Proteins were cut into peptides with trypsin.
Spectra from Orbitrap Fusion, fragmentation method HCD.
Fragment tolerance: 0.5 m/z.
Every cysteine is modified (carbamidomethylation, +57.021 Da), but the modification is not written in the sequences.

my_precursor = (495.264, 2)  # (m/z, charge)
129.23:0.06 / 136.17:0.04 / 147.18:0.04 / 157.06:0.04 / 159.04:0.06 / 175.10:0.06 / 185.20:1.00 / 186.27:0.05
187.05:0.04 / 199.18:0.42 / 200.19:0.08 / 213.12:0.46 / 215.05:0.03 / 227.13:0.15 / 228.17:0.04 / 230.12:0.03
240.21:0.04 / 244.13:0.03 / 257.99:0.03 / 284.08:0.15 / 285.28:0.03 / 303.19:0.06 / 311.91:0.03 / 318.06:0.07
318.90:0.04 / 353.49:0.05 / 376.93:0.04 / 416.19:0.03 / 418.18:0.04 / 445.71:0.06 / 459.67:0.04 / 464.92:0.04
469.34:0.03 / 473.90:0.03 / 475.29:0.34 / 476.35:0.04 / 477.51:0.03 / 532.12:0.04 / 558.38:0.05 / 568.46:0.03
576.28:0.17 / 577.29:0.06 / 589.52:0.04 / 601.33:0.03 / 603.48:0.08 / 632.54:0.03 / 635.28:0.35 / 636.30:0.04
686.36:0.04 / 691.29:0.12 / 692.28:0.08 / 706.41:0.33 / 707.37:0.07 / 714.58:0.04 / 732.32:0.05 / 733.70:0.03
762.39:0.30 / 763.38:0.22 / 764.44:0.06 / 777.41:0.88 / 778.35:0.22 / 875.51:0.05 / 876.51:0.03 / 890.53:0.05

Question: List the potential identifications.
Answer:
- VIAACGGSVR 99%

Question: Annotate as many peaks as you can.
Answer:
mz,ion
157.06,y1-H2O
175.10,y1
185.20,a2
213.12,b2
284.08,b3
418.18,y4
475.29,y5
476.35,y5 iso1
601.33,a7
635.28,y6
636.30,y6 iso1
706.41,y7
707.37,y7 iso1
777.41,y8
778.35,y8 iso1
890.53,y9